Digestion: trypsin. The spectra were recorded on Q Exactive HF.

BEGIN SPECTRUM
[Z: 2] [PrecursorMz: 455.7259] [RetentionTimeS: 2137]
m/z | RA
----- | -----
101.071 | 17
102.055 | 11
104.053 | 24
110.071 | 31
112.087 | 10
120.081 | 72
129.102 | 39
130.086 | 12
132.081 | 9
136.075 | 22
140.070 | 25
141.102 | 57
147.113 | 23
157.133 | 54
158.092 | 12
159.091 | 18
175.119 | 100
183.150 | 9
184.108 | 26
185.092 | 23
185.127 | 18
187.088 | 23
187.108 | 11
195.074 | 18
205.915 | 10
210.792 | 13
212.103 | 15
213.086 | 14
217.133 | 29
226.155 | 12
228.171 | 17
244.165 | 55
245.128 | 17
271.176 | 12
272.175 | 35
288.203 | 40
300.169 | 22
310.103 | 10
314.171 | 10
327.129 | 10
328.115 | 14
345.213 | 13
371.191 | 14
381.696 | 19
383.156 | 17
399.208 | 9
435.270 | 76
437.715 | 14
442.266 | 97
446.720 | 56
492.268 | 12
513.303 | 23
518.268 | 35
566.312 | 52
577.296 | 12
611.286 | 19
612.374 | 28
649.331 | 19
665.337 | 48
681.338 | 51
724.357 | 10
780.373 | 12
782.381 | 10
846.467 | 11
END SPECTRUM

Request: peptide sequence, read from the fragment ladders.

The precursor at m/z 455.7259 with charge 2+ has a neutral mass of 909.437 Da.

y-ion series, C-terminus onward, starting at 19.018 (water plus a proton):
y1 175.119: +156.101 = R
y2 288.203: +113.084 = L/I
y3 435.270: +147.067 = F
y4 566.312: +131.042 = M
y5 681.338: +115.026 = D
y6 782.381: +101.043 = T
Between the last y ion and the whole peptide (MH+): 128.06 = Q

For the matched peptide, QTDMFIR, the calculated mass is 909.438 Da. The masses do not tell L from I, so that choice is not read from the ladders.

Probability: 0.99
What each peak is:
  175.119 y1
  288.203 y2
  435.270 y3
  566.312 y4
  681.338 y5
  782.381 y6
  158.092 y1-NH3
  271.176 y2-NH3
  212.103 b2-H2O
  213.086 b2-NH3
  327.129 b3-H2O
  328.115 b3-NH3
  101.071 a1
  446.720 precursor-H2O 2+
  104.053 M immonium
  112.087 R-NH3 immonium
  120.081 F immonium
Further peaks fit a co-eluting peptide: LWVAPPTK/2 at m/z 456.27, with y1 147.113, b2 300.169, y3 345.213, y4 442.266, y5 513.303, y6 612.374